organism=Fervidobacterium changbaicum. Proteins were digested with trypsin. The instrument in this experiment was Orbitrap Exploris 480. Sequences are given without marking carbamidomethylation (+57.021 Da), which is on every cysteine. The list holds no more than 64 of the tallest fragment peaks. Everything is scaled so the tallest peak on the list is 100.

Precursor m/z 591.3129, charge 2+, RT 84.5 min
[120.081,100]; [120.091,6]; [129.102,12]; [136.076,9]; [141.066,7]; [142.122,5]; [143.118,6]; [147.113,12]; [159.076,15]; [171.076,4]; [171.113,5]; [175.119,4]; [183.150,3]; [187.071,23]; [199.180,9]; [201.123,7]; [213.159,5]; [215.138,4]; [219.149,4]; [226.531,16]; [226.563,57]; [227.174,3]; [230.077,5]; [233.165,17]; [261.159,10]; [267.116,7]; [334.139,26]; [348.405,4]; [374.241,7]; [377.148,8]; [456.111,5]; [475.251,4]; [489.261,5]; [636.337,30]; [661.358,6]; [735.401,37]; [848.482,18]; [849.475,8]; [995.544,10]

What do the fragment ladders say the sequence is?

The uncharged mass of the precursor at m/z 591.3129 (2+) is 1180.611 Da.

Take water plus a proton (19.018) as the start and read the y series from the C-terminus:
y1 147.113: +128.095 = K
y3 374.241: +227.128 = a gap that may be A + R, or L/I + N, or Q + V (this step gives no order)
y4 489.261: +115.020 = D
y5 636.337: +147.076 = F
y6 735.401: +99.064 = V
y7 848.482: +113.081 = L/I
y8 995.544: +147.062 = F
What remains between the final y ion and the whole peptide (MH+)? 186.07 = a gap that may be W, or A + D, or E + G (this step gives no order)

b series read N-terminus first; origin at a proton (1.007):
b? 187.071: +186.064 = a gap that may be W, or A + D, or E + G (this step gives no order)
b? 334.139: +147.068 = F

Sequence with mass gaps: [186.064 Da]FLVFD[227.128 Da]K. Any L could be I.

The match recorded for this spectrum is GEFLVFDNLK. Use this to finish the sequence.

The gap of 186.064 is GE, calculated 186.064.
The gap of 227.128 is NL, calculated 227.127.
The whole peptide comes to 1180.613 Da, against 1180.611 measured.

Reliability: 99%
Assignments: 120.081 -> Imm-F | 735.401 -> y6 | 636.337 -> y5 | 334.139 -> b3 | 187.071 -> b2 | 848.482 -> y7 | 233.165 -> internal FL-CO | 159.076 -> a2 | 129.102 -> y1-H2O | 147.113 -> y1 | 261.159 -> internal FL | 995.544 -> y8 | 374.241 -> y3 | 489.261 -> y4 | 230.077 -> internal DN | 213.159 -> internal LV | 475.251 -> internal LVFD